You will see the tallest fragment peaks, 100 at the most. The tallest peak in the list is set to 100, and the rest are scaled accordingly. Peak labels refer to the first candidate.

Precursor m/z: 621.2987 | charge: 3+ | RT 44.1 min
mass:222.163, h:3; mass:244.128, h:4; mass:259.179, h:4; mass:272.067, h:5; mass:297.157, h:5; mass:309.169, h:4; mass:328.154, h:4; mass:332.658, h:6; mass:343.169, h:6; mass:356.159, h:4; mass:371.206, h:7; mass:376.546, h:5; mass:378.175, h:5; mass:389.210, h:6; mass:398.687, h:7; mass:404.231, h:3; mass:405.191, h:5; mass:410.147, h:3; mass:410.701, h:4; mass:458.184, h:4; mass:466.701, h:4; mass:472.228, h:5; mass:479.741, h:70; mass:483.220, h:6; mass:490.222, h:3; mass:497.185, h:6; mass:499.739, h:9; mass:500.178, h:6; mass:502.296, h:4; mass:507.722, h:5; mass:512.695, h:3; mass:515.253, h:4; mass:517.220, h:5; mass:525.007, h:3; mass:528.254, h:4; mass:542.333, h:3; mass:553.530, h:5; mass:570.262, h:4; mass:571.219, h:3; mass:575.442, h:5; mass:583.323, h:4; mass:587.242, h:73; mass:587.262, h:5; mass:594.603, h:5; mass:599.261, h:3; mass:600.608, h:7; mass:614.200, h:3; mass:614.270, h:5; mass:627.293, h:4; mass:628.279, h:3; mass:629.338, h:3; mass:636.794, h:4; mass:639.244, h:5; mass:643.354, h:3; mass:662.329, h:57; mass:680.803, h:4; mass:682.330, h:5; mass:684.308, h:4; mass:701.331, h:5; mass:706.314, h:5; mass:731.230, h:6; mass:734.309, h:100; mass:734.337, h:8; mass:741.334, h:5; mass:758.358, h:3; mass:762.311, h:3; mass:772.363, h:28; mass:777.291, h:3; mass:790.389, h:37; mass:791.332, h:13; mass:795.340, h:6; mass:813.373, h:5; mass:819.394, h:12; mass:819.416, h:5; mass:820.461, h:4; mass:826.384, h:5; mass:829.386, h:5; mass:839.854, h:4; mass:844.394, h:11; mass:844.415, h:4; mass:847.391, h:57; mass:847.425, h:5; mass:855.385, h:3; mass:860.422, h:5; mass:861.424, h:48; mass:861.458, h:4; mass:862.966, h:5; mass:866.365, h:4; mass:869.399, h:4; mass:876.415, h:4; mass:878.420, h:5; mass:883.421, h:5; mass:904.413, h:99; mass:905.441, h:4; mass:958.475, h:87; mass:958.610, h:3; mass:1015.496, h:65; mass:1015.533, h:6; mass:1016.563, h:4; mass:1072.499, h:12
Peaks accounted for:
389.210,y3+ +NQK
502.296,y4+ +L
662.329,y5+ +C[Carbamidomethyl]
790.389,y6+ +Q
861.424,y7+ +A
958.475,y8+ +P
479.741,y8++
1015.496,y9+ +G
343.169,b3+ +ARD
587.242,b5+ +ED
734.309,b6+ +F
847.391,b7+ +L
904.413,b8+ +G
1072.499,b10+ +PA
680.803,b12++ +QC[Carbamidomethyl]
844.394,y7-NH3+
499.739,y9-NH3++
829.386,b7-H2O+
706.314,a6+
819.394,a7+
876.415,a8+
297.157,int. PAQ
684.308,int. PAQC[Carbamidomethyl]LN
Leading candidate: ARDEDFLGPAQC[Carbamidomethyl]LNQK, 99%
Formula: C78H124N24O27S
Calculated monoisotopic mass: 1860.8788 Da
Precursor mass error: -2.5 ppm
Bonds covered: 10 of 15
Observed mass: 1860.874 Da
Order taken from the database: A1-D3, E4-D5, N14-K16

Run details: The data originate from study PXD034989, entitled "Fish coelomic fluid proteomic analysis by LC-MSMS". Enzyme used for proteolysis: trypsin. The data come from timsTOF Pro.